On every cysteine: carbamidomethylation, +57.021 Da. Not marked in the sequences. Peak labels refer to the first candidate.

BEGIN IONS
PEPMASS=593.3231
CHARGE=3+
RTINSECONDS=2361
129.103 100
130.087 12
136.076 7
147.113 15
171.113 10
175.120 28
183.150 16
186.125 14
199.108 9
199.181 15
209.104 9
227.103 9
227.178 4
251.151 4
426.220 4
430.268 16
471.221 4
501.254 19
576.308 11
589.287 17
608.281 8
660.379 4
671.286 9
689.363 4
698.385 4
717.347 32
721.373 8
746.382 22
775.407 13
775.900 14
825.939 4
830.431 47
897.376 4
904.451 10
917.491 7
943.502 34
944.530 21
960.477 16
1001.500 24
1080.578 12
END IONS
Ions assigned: [(175.120, "y1"), (426.220, "y3"), (589.287, "y4"), (717.347, "y5"), (830.431, "y6"), (943.502, "y7"), (1080.578, "y8"), (576.308, "y9 2+"), (775.900, "y13 2+"), (698.385, "b7"), (136.076, "Y immonium")]
First choice: KVAVNDAHLLQYNHR (high)
Mods: none
Monoisotopic mass: 1776.9383 Da
Precursor error: +5.1 ppm
Intensity explained: 34%
Cleavages seen: 9 of 14
Protein's organism: Homo sapiens
Stretches of unproven order: K1-V2, A3-D6, N13-H14
Likely also present: GKPEDVMPSVK [z=2] - y1 147.113, b2 186.125, y4 430.268, y6 660.379, y7 775.407, y8 904.451, y9 1001.500

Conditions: Organism(s): Homo sapiens. For these spectra the fragmentation method was HCD.